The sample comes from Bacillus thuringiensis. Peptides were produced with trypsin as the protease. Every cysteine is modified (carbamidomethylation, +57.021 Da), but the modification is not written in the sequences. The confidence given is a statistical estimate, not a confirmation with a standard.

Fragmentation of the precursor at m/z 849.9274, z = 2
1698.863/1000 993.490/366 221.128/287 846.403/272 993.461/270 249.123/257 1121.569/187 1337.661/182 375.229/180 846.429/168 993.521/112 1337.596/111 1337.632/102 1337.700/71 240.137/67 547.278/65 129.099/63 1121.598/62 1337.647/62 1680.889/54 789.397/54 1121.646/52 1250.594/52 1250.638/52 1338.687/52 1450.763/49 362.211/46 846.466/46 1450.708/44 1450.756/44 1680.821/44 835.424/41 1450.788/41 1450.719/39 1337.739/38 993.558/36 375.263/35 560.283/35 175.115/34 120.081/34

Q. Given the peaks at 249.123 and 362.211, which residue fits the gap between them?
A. Gap of 113.088 observed, consistent with residue mass 113.084 for leucine or isoleucine (L/I).

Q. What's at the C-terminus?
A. Arginine (R).

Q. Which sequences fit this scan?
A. {"TFISEKFGNQGDSLR": "99%"}

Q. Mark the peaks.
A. [(120.08, "immonium F"), (221.13, "a2"), (249.12, "b2"), (362.21, "b3"), (375.23, "y3"), (547.28, "y5"), (789.40, "y7"), (835.42, "b7-H2O"), (846.40, "y8"), (993.46, "y9"), (1121.57, "y10"), (1250.59, "y11"), (1337.65, "y12"), (1450.72, "y13")]

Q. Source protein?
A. Pesticidal crystal protein Cry2Ad (cry2Ad, Q9RMG3), residues 510 to 524 (other genes whose proteins hold it: 42).

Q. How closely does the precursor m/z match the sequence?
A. We calculate m/z 849.9259, so the error is +1.7 ppm.

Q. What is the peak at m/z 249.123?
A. The peak at m/z 249.123 is b2: the first 2 residues (TF), charge 1+.

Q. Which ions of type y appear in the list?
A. y3, y5, y7, y8, y9, y10, y11, y12 and y13.